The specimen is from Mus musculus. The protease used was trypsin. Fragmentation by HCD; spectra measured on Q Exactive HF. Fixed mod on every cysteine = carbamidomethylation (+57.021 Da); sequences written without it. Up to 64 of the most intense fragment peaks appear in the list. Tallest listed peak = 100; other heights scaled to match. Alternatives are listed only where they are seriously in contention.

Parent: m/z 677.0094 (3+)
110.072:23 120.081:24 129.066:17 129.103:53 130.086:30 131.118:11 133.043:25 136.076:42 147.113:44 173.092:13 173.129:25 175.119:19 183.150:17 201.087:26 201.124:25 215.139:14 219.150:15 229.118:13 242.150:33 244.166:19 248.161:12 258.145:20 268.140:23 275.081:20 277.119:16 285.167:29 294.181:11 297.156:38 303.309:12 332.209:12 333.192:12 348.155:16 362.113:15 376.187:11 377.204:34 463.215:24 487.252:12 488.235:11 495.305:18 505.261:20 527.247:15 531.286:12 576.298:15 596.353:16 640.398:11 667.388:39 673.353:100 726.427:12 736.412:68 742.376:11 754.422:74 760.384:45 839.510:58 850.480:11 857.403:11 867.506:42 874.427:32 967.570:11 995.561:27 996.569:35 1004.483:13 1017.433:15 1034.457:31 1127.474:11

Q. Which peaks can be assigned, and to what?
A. y6 at 673.353, b7 at 754.422, b7-H2O at 736.412, a8 at 839.510, y1-H2O at 129.103, y7 at 760.384, y1 at 147.113, b8 at 867.506, b6 at 667.388, internal PAQ at 297.156, y3 at 377.204, internal LQ at 242.150, y8 at 874.427, y9 at 1034.457, y1-NH3 at 130.086, b2 at 285.167, b9 at 995.561, internal SL-CO at 173.129, immonium C(cam) at 133.043, internal SL at 201.124, b2-NH3 at 268.140, internal CN at 275.081, y2-H2O at 258.145, y4 at 505.261, b4 at 495.305, b5 at 596.353, internal CNS at 362.113, y5 at 576.298, internal PAQTE at 527.247, y9-NH3 at 1017.433, internal LT at 215.139, internal TA at 173.092, a7 at 726.427, y4-H2O at 487.252, y7-H2O at 742.376, a9 at 967.570, y8-NH3 at 857.403, b8-NH3 at 850.480, y4-NH3 at 488.235

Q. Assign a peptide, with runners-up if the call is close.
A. QRPLTASLQCNSPAQTEK, very strong

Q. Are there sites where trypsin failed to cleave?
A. Zero.